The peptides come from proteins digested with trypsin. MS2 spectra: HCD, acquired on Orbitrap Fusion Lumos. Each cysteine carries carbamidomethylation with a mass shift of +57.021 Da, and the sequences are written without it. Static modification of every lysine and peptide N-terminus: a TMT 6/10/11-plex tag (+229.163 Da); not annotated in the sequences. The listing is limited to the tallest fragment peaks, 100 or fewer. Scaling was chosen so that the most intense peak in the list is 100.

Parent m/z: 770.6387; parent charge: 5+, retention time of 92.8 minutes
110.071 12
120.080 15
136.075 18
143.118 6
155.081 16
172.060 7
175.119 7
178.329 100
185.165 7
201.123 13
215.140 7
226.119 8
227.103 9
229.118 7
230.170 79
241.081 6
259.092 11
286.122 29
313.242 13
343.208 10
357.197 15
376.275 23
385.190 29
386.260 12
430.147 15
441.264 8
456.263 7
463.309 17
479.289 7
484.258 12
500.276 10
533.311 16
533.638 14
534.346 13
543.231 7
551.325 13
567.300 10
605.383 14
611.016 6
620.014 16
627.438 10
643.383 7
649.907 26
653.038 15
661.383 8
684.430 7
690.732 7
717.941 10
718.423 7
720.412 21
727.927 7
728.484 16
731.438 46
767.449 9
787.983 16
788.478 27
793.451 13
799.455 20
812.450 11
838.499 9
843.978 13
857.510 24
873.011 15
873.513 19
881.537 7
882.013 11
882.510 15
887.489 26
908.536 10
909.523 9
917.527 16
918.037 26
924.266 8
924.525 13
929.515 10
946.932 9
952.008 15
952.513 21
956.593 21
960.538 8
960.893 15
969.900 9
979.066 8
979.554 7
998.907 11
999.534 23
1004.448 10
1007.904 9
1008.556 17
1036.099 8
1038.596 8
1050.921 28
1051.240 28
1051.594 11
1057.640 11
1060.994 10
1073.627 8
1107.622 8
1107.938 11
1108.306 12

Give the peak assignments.
376.275 = y1, 463.309 = y2, 534.346 = y3, 605.383 = y4, 720.412 = y5, 793.451 = y10(2+), 843.978 = y11(2+), 887.489 = y12(2+), 952.008 = y13(2+), 1008.556 = y14(2+), 649.907 = b7(2+), 731.438 = b8(2+), 787.983 = b9(2+), 838.499 = b10(2+), 882.013 = b11(2+), 917.527 = b12(2+), 1038.596 = b14(2+), 960.538 = b19(3+), 999.534 = y14-18(2+), 873.011 = b11-18(2+), 873.513 = b11-17(2+), 908.536 = b12-18(2+), 1073.627 = b15-17(2+), 110.071 = Imm-H, 136.075 = Imm-Y, 230.170 = tag ion, 788.478 = b9(2+) isotope, 882.510 = b11(2+) isotope, 918.037 = b12(2+) isotope, 952.513 = y13(2+) isotope

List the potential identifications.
{"LQLVKEEYITSALESTEEKLHDAASK": "99%"}

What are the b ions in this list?
b7, b8, b9, b10, b11, b12, b14 and b19.

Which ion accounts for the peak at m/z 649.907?
m/z 649.907, ion b7(2+), the first 7 residues (LQLVKEE), charge 2+.

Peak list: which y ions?
y1, y2, y3, y4, y5, y10, y11, y12, y13 and y14.